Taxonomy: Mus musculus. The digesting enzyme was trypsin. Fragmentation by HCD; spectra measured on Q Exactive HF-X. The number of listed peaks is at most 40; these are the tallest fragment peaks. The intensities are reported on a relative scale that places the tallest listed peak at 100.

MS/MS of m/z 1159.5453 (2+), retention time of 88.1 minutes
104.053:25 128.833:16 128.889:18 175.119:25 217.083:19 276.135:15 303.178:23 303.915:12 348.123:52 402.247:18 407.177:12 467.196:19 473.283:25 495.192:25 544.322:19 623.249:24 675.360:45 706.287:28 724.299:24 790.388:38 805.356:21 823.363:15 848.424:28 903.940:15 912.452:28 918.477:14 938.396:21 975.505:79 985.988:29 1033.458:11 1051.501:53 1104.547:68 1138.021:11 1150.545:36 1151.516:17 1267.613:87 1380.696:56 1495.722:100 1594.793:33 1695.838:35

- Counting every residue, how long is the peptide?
  Number of residues: 20.

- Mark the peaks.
  y1 +R 175.119
y2 +Q 303.178
y3 +V 402.247
y4 +A 473.283
y5 +A 544.322
y6 +M 675.360
y7 +D 790.388
y8 +K 918.477
y9 +G 975.505
y10 +E 1104.547
y11 +Y 1267.613
y12 +L 1380.696
y13 +D 1495.722
y14 +V 1594.793
y15 +T 1695.838
y15 2+ 848.424
y16 2+ +Q 912.452
y17 2+ +F 985.988
y18 2+ +M 1051.501
b2 +TD 217.083
b3 +M 348.123
b4 +F 495.192
b5 +Q 623.249
b6 +T 724.299
b7 +V 823.363
b8 +D 938.396
y16-NH3 2+ 903.940
b6-H2O 706.287
b7-H2O 805.356
b9-H2O 1033.458
a4 467.196
prec-H2O 2+ 1150.545
FQ internal 276.135
MFQ internal 407.177
imm(M) 104.053

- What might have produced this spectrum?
  * TDMFQTVDLYEGKDMAAVQR: 99%

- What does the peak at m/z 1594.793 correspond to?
  m/z 1594.793 is assigned as y14, that is, the last 14 residues (VDLYEGKDMAAVQR), charge 1+.

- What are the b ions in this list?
  b2, b3, b4, b5, b6, b7 and b8.